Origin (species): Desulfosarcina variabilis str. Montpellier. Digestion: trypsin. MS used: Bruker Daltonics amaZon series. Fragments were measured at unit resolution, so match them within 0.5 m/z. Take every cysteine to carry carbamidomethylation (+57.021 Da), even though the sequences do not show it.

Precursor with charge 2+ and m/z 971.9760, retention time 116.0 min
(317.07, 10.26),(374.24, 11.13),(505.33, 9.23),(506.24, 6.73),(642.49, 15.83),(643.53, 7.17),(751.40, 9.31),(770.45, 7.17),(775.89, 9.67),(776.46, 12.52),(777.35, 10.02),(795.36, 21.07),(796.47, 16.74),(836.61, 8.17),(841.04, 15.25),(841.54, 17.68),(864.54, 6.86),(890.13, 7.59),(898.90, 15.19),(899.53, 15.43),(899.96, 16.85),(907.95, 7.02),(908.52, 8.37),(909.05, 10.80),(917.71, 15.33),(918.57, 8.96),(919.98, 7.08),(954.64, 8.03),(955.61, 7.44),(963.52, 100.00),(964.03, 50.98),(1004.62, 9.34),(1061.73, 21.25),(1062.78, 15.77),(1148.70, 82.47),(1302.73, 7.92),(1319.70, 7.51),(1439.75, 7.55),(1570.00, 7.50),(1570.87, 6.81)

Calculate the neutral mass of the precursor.
The calculation (m/z − 1.00728) × 2 returns 1941.937 Da.

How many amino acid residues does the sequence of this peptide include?
The peptide has 18 residues.

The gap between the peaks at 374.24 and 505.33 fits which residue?
Gap: 131.09 | Match: methionine (M) | Residue mass: 131.04

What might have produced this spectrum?
VYMACGISGSFQHMGGIK (prob. 0.99)

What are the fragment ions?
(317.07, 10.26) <y3>,(374.24, 11.13) <y4>,(505.33, 9.23) <y5>,(506.24, 6.73) <?>,(642.49, 15.83) <y6>,(643.53, 7.17) <y6 M+1>,(751.40, 9.31) <?>,(770.45, 7.17) <y7>,(775.89, 9.67) <?>,(776.46, 12.52) <?>,(777.35, 10.02) <?>,(795.36, 21.07) <b7>,(796.47, 16.74) <?>,(836.61, 8.17) <?>,(841.04, 15.25) <y16^2+>,(841.54, 17.68) <?>,(864.54, 6.86) <b8-H2O>,(890.13, 7.59) <b17-H2O^2+>,(898.90, 15.19) <?>,(899.53, 15.43) <y8-H2O>,(899.96, 16.85) <?>,(907.95, 7.02) <?>,(908.52, 8.37) <?>,(909.05, 10.80) <?>,(917.71, 15.33) <y8>,(918.57, 8.96) <y8 M+1>,(919.98, 7.08) <?>,(954.64, 8.03) <?>,(955.61, 7.44) <?>,(963.52, 100.00) <?>,(964.03, 50.98) <?>,(1004.62, 9.34) <y9>,(1061.73, 21.25) <y10>,(1062.78, 15.77) <y10 M+1>,(1148.70, 82.47) <y11>,(1302.73, 7.92) <?>,(1319.70, 7.51) <?>,(1439.75, 7.55) <?>,(1570.00, 7.50) <b14>,(1570.87, 6.81) <b14 M+1>

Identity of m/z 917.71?
That peak, m/z 917.71, is y8: the last 8 residues (FQHMGGIK), charge 1+.

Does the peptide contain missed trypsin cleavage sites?
Zero missed sites.